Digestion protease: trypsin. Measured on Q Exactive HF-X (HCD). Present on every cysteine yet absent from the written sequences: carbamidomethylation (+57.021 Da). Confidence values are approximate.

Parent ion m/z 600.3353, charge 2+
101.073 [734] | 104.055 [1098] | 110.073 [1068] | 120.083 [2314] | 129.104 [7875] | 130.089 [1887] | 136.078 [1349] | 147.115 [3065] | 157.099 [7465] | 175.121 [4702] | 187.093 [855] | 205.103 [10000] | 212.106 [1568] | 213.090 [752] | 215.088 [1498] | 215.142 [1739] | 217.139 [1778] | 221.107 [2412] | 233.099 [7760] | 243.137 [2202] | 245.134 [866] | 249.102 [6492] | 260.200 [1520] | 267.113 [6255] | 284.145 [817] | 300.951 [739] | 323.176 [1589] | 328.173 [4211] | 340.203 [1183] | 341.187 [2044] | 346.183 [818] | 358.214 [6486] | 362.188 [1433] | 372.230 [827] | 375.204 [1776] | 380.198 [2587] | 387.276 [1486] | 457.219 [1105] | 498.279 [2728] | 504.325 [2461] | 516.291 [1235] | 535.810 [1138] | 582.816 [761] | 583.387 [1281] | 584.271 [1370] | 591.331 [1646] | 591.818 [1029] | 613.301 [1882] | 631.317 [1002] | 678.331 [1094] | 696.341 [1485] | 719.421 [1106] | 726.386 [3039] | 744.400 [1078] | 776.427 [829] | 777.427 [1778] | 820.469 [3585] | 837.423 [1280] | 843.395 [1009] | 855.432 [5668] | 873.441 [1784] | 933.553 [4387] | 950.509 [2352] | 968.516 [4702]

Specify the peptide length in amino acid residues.
The peptide is 10 residues long.

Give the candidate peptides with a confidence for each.
EHLTTNPFLK, very high, 99%

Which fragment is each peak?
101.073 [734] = ? | 104.055 [1098] = ? | 110.073 [1068] = Imm-H | 120.083 [2314] = Imm-F | 129.104 [7875] = y1-H2O | 130.089 [1887] = y1-NH3 | 136.078 [1349] = ? | 147.115 [3065] = y1 | 157.099 [7465] = ? | 175.121 [4702] = ? | 187.093 [855] = ? | 205.103 [10000] = ? | 212.106 [1568] = ? | 213.090 [752] = ? | 215.088 [1498] = ? | 215.142 [1739] = ? | 217.139 [1778] = ? | 221.107 [2412] = ? | 233.099 [7760] = ? | 243.137 [2202] = ? | 245.134 [866] = ? | 249.102 [6492] = b2-H2O | 260.200 [1520] = y2 | 267.113 [6255] = b2 | 284.145 [817] = ? | 300.951 [739] = ? | 323.176 [1589] = ? | 328.173 [4211] = ? | 340.203 [1183] = ? | 341.187 [2044] = ? | 346.183 [818] = ? | 358.214 [6486] = ? | 362.188 [1433] = b3-H2O | 372.230 [827] = ? | 375.204 [1776] = ? | 380.198 [2587] = b3 | 387.276 [1486] = ? | 457.219 [1105] = ? | 498.279 [2728] = ? | 504.325 [2461] = y4 | 516.291 [1235] = ? | 535.810 [1138] = y9^2 | 582.816 [761] = ? | 583.387 [1281] = ? | 584.271 [1370] = ? | 591.331 [1646] = precursor-H2O^2 | 591.818 [1029] = precursor-NH3^2 | 613.301 [1882] = ? | 631.317 [1002] = ? | 678.331 [1094] = b6-H2O | 696.341 [1485] = b6 | 719.421 [1106] = y6 | 726.386 [3039] = ? | 744.400 [1078] = ? | 776.427 [829] = ? | 777.427 [1778] = ? | 820.469 [3585] = y7 | 837.423 [1280] = ? | 843.395 [1009] = ? | 855.432 [5668] = ? | 873.441 [1784] = ? | 933.553 [4387] = y8 | 950.509 [2352] = ? | 968.516 [4702] = ?

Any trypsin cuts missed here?
Missed sites: 0.

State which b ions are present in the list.
b2, b3 and b6.